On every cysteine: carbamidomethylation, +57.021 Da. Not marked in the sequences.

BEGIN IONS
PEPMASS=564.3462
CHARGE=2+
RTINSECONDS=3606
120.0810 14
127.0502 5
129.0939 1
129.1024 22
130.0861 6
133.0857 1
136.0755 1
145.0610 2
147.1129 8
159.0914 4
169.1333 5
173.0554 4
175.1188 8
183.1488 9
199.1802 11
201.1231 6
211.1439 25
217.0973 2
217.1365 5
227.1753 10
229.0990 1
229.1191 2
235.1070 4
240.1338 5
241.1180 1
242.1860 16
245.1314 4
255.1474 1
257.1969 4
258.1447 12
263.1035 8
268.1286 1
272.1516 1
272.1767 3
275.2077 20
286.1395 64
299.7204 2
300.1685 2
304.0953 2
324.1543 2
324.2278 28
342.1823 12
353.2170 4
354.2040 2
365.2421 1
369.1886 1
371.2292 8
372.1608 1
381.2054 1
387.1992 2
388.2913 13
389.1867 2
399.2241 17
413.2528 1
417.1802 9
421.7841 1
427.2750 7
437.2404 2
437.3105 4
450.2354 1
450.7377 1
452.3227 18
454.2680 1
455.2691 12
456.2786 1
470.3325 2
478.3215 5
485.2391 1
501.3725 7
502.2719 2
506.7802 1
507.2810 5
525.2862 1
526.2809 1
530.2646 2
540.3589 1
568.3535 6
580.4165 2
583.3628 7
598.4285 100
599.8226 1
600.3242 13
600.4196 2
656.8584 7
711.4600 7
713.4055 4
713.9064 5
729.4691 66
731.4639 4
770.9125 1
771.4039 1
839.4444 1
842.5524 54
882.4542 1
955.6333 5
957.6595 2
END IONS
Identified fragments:
- 147.1129: y1
- 275.2077: y2
- 388.2913: y3
- 501.3725: y4
- 598.4285: y5
- 299.7204: y5 2+
- 729.4691: y6
- 365.2421: y6 2+
- 842.5524: y7
- 421.7841: y7 2+
- 955.6333: y8
- 478.3215: y8 2+
- 173.0554: b2
- 286.1395: b3
- 399.2241: b4
- 530.2646: b5
- 129.1024: y1-H2O
- 130.0861: y1-NH3
- 257.1969: y2-H2O
- 268.1286: b3-H2O
- 145.0610: a2
- 258.1447: a3
- 371.2292: a4
- 502.2719: a5
- 183.1488: internal PL-CO
- 199.1802: internal IL-CO
- 201.1231: internal DI-CO
- 211.1439: internal PL
- 217.1365: internal LM-CO
- 227.1753: internal IL
- 229.0990: internal MP
- 229.1191: internal DI
- 242.1860: internal LK
- 245.1314: internal LM
- 324.2278: internal PLL
- 342.1823: internal LMP
- 452.3227: internal PLLK
- 455.2691: internal ILMP
Best hit: GDILMPLLKK
Probability: 99%
Mods: none
Chemical formula: C52H94N12O13S
Calculated monoisotopic mass: 1126.6784 Da
Mass error: -0.5 ppm
Intensity explained: 75%
Bond coverage: 8 of 9
Organism: Homo sapiens
Measured neutral mass: 1126.678 Da

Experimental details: Sample organism: Homo sapiens. The method of fragmentation was HCD.